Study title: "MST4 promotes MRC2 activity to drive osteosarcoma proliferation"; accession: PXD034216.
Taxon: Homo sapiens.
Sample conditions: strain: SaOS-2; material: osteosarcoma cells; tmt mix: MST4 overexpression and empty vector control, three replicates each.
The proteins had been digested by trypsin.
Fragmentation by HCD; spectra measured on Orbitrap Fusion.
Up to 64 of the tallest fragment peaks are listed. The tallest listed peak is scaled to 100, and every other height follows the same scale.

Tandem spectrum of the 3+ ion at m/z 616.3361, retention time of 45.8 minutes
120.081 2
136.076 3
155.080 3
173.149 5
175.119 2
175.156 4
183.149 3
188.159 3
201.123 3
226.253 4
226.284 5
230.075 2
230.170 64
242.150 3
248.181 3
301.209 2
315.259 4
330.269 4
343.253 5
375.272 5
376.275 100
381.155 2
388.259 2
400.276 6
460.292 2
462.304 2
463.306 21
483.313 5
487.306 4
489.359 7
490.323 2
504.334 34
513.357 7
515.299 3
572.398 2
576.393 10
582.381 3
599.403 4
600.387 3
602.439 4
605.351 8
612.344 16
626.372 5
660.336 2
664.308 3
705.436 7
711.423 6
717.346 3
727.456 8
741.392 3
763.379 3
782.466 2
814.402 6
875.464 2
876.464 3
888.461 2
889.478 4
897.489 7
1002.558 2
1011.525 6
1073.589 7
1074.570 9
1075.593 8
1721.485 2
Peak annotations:
* 376.275 = y1
* 230.170 = intact tag
* 463.306 = y2
* 612.344 = b4
* 576.393 = y3
* 705.436 = y4
* 897.489 = b7
* 711.423 = b5
* 1011.525 = b8
* 483.313 = b3
* 782.466 = b6
Candidate: [+229.1629]-GPVEVADNMELSK[+229.1629]
Certainty: very high
Modifications: a TMT 6/10/11-plex tag on the N-terminus and a TMT 6/10/11-plex tag on K13; Calculated monoisotopic mass: 1845.9912 Da; Error: -2.6 ppm; Intensity explained: 51%; Cleavages seen: 10 of 12; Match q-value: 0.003; Taxon: Homo sapiens; Measured neutral mass: 1845.986 Da; Stretches of unproven order: G1-V3